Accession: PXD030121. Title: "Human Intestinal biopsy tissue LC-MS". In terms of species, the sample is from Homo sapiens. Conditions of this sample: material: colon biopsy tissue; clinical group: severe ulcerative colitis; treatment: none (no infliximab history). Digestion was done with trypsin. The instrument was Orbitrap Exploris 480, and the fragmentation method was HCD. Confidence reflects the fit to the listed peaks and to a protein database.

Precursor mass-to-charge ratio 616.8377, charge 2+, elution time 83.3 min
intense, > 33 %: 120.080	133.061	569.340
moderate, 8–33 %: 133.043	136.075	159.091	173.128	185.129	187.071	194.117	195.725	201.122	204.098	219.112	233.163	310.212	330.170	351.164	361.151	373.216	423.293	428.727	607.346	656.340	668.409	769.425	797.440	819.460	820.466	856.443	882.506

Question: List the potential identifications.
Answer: LSC[+57.0215]VPVLIFAN (prob. 99%)

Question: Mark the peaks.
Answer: 120.080: Imm-F, 133.043: Imm-C(cam), 133.061: y1, 173.128: a2, 187.071: y2-NH3, 201.122: b2, 204.098: y2, 219.112: int(FA), 310.212: int(PVL), 351.164: y3, 361.151: b3, 423.293: int(PVLI), 656.340: b6, 769.425: b7, 882.506: b8